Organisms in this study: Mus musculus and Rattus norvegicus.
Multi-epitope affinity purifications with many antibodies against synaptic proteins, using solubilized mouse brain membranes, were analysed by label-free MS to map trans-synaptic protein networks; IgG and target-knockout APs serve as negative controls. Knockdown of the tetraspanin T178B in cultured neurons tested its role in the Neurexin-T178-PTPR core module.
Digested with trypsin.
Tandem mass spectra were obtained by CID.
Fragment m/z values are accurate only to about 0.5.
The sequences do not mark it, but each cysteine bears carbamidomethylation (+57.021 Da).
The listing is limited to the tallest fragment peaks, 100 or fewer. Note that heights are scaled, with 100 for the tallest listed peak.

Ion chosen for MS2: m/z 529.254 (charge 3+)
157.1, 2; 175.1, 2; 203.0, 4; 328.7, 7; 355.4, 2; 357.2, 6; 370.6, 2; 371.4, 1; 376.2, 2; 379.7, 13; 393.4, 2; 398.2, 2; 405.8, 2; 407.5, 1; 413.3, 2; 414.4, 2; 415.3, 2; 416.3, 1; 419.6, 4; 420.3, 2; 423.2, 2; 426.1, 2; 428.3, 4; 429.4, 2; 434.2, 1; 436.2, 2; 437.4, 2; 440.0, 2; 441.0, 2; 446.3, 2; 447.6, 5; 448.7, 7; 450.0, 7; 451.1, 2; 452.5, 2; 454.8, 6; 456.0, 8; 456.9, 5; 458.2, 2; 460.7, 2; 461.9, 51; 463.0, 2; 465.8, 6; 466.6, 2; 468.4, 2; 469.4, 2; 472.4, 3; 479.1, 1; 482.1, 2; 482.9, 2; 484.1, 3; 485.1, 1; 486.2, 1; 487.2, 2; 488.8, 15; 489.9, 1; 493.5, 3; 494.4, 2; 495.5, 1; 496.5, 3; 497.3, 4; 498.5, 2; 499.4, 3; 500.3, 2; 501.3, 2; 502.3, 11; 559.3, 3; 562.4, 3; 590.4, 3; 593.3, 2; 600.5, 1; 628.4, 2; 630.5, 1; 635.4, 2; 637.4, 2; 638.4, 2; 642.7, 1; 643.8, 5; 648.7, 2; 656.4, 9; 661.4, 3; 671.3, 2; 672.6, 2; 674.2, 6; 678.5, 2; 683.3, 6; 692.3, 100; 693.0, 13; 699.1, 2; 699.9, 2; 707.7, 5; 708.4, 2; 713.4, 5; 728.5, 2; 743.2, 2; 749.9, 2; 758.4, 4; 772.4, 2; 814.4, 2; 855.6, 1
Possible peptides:
#1 SDPYHATTGPLS[Formyl]PSK	0.70
#2 SDPYHATTGPLSPS[Formyl]K	0.20
Precursor neutral mass: 1584.740 Da
Fragment matches (first sequence):
203.0,b2
357.2,y7^2+
437.4,b8^2+
461.9,y13^3+
465.8,b9^2+
559.3,y5
628.4,b12^2+
656.4,y6
692.3,y13^2+
713.4,y7
814.4,y8